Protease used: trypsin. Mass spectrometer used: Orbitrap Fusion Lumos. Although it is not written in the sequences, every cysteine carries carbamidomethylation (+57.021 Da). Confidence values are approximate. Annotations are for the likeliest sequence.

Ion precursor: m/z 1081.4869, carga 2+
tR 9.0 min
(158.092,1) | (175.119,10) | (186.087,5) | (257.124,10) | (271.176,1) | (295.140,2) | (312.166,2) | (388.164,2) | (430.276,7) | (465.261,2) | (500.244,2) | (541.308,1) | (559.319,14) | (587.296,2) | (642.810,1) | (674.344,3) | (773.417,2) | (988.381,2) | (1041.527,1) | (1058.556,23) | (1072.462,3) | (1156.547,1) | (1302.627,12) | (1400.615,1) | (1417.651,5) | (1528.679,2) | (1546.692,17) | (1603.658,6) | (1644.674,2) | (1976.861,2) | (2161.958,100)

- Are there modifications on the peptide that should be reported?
  No reportable modification.

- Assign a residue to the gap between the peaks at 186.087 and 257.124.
  That is a gap of 71.037, so it matches alanine (A) (residue mass 71.037).

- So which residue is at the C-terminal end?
  The residue is arginine (R).

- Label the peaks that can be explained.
  - 175.12: y1 +R
- 430.28: y4 +AAL
- 559.32: y5 +E
- 674.34: y6 +D
- 773.42: y7 +V
- 1058.56: y9 +ER
- 587.30: y10++ +D
- 1302.63: y11 +E
- 1417.65: y12 +D
- 1546.69: y13 +E
- 186.09: b2 +AN
- 257.12: b3 +A
- 388.16: b4 +M
- 1603.66: b14
- 271.18: y2-NH3
- 541.31: y5-H2O
- 1041.53: y9-NH3
- 1156.55: y10-NH3
- 642.81: y11-H2O++
- 1400.62: y12-NH3
- 1528.68: y13-H2O
- 158.09: a2
- 2161.96: p
- 500.24: int. DERV

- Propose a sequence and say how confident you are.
  ANAMLDEDEDERVDEAALR - 99%